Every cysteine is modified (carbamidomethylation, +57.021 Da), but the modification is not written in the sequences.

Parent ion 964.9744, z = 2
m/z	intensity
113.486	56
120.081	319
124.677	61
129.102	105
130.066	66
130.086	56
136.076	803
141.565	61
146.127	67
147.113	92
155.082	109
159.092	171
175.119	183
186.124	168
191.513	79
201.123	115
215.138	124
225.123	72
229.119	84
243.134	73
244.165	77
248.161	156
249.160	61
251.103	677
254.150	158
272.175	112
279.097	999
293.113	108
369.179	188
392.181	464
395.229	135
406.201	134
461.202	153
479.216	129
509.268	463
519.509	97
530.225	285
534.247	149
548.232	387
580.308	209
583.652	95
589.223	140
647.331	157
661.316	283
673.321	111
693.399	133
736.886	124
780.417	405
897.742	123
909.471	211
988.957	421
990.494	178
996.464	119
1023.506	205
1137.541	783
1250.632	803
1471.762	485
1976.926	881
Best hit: DYISSILNNESLANFTK
Assignment confidence: 0.90
Mods: none; Chemical formula: C85H133N21O30; Matched intensity: 59%; Backbone bonds with an ion: 14 of 16; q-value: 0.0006; Residues whose order the peaks leave open: D1-Y2, S5-I6
Peak annotations:
m/z 120.081: F immonium
m/z 129.102: y(1)-H2O
m/z 130.086: y(1)-NH3
m/z 136.076: Y immonium
m/z 147.113: y(1)
m/z 201.123: int(IS)
m/z 248.161: y(2)
m/z 251.103: a(2)
m/z 279.097: b(2)
m/z 392.181: b(3)
m/z 395.229: y(3)
m/z 461.202: b(4)-H2O
m/z 479.216: b(4)
m/z 509.268: y(4)
m/z 548.232: b(5)-H2O
m/z 580.308: y(5)
m/z 661.316: b(6)-H2O
m/z 693.399: y(6)
m/z 780.417: y(7)
m/z 909.471: y(8)
m/z 1023.506: y(9)
m/z 1137.541: y(10)
m/z 1250.632: y(11)

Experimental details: Sampled organism(s): Drosophila melanogaster. Conditions of this sample: strain: w1118; material: sperm from seminal vesicles; time: 7 days old; medium: cornmeal medium. Protease used: trypsin. Instrument of acquisition: Q Exactive.